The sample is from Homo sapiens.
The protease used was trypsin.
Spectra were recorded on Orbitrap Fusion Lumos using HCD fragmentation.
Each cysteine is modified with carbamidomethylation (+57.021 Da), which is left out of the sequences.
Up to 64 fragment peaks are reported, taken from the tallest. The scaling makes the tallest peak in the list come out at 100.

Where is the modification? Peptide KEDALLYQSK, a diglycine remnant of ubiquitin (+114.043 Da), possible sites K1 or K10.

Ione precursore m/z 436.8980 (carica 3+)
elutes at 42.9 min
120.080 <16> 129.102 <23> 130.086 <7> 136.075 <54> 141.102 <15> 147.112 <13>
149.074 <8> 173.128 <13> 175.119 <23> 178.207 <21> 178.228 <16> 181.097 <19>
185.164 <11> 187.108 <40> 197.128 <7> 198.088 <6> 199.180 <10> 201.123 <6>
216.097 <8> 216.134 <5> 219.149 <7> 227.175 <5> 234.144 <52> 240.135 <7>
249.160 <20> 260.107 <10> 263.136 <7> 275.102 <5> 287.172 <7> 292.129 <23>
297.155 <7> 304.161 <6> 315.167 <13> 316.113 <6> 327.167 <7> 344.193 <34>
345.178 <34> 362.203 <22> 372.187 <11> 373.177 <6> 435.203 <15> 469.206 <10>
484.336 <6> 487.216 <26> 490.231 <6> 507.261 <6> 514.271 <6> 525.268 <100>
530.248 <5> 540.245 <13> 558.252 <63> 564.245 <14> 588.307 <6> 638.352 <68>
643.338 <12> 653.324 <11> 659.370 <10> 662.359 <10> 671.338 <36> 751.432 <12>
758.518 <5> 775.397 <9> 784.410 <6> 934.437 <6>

Take y4 at 525.268, b4 at 558.252 and y5 at 638.352: this evidence fits K1 and not K10. The site is K1, and the peptide is written K(gg)EDALLYQSK.

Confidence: secure
Assigned peaks:
y1: 147.11
y2: 234.14
y3: 362.20
y4: 525.27
y4++: 263.14
y5: 638.35
y6: 751.43
b2: 372.19
b3: 487.22
b4: 558.25
b5: 671.34
b6: 784.41
y1-H2O: 129.10
y1-NH3: 130.09
y2-H2O: 216.13
y3-NH3: 345.18
y4-H2O: 507.26
b3-H2O: 469.21
b4-H2O: 540.25
b5-H2O: 653.32
b5-H2O++: 327.17
a2: 344.19
a5: 643.34
QS-H2O internal: 198.09
LL-CO internal: 199.18
QS internal: 216.10
LL internal: 227.18
YQ internal: 292.13
EDA internal: 316.11
imm Y: 136.08